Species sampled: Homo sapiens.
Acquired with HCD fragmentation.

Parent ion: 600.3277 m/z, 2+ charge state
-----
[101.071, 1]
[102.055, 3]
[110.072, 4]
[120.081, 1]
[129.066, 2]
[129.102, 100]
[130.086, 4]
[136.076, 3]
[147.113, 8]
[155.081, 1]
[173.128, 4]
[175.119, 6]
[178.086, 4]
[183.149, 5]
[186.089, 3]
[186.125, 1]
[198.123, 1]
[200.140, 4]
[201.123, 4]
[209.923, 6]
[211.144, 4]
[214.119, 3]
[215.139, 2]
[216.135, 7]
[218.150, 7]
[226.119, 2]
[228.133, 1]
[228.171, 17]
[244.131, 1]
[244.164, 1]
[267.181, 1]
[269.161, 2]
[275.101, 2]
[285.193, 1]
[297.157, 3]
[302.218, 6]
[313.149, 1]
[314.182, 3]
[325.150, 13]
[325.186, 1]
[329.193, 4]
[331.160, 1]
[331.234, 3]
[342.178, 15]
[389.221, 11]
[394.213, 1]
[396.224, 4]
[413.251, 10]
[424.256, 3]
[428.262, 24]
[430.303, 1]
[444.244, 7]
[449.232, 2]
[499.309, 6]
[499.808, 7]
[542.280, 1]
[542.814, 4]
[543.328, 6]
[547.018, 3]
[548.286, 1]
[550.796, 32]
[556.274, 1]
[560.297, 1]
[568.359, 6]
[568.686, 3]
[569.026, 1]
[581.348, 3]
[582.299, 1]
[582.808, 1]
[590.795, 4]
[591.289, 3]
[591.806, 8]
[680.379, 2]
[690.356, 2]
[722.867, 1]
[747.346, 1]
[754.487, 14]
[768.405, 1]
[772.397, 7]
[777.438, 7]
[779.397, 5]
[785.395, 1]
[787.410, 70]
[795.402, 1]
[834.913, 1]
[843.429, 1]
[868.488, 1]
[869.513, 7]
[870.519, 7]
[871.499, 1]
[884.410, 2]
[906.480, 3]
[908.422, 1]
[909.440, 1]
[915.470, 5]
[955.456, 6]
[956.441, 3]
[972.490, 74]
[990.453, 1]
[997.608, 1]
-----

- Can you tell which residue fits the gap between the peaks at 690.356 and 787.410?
  It works out to 97.054, which fits proline (P) (residue mass 97.053).

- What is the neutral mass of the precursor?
  1198.641 Da, calculated as (m/z − 1.00728) × 2.

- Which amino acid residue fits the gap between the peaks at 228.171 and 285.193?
  A difference of 57.022 is observed; it matches glycine (G), residue mass 57.021.

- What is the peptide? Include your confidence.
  {"VKGQPFDVGPR": "99%"}

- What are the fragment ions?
  m/z 101.071: immonium Q
m/z 120.081: immonium F
m/z 155.081: GP internal
m/z 175.119: y1
m/z 186.089: GQ internal
m/z 186.125: KG internal
m/z 198.123: QP-CO internal
m/z 211.144: b2-NH3
m/z 226.119: QP internal
m/z 228.171: b2
m/z 267.181: b3-H2O
m/z 285.193: b3
m/z 314.182: KGQ internal
m/z 329.193: y3
m/z 394.213: y7^2+
m/z 396.224: b4-NH3
m/z 413.251: b4
m/z 428.262: y4
m/z 449.232: y8-H2O^2+
m/z 542.280: y10-NH3^2+
m/z 550.796: y10^2+
m/z 690.356: y6
m/z 772.397: b7
m/z 787.410: y7
m/z 915.470: y8
m/z 955.456: y9-NH3
m/z 972.490: y9

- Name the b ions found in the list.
  b2, b3, b4 and b7.